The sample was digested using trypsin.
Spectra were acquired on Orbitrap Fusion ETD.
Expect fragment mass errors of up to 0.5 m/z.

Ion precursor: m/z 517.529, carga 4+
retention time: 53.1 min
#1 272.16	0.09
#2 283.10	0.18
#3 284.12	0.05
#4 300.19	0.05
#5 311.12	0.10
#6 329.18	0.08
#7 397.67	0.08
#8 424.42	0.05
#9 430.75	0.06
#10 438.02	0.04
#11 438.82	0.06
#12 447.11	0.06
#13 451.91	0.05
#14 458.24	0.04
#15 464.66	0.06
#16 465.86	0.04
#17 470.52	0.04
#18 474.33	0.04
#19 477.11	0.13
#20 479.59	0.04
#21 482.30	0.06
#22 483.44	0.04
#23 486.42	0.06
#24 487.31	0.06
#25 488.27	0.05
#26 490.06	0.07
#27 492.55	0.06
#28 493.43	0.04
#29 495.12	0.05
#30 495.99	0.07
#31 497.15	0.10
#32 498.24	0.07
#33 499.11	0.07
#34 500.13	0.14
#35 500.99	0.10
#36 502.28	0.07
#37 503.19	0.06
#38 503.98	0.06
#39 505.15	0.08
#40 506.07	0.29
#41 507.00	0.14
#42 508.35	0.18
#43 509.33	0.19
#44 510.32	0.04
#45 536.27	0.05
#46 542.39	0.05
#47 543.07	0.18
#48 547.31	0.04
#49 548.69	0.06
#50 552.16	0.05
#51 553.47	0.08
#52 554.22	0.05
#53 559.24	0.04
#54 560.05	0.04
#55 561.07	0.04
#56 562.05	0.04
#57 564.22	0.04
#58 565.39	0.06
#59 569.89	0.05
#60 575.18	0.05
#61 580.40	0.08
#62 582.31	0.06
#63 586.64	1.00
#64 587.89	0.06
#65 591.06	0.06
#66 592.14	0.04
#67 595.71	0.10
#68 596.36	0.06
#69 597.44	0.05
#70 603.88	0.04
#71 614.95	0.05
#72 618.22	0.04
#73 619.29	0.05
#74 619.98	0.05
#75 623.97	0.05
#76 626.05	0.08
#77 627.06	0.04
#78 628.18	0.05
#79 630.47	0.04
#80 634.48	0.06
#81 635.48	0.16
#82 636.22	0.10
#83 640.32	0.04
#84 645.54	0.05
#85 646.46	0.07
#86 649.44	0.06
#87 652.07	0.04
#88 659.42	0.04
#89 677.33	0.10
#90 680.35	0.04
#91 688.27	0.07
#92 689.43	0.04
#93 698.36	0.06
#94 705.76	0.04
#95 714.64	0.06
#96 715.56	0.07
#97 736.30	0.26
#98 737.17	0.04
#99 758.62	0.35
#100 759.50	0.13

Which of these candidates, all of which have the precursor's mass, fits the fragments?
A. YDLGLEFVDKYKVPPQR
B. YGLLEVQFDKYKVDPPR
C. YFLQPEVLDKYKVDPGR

Select C (YFLQPEVLDKYKVDPGR). How many b and y ions does each candidate match? 12 for A, 10 for B and 20 for C.

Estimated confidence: 95%
Annotated peaks: y15^3 = 586.64 | y13^2 = 758.62 | y13^3 = 506.07 | a2 = 283.10 | y16^3 = 635.48 | b2 = 311.12 | y10^2 = 595.71 | y5^2 = 272.16 | y3 = 329.18 | y10^3 = 397.67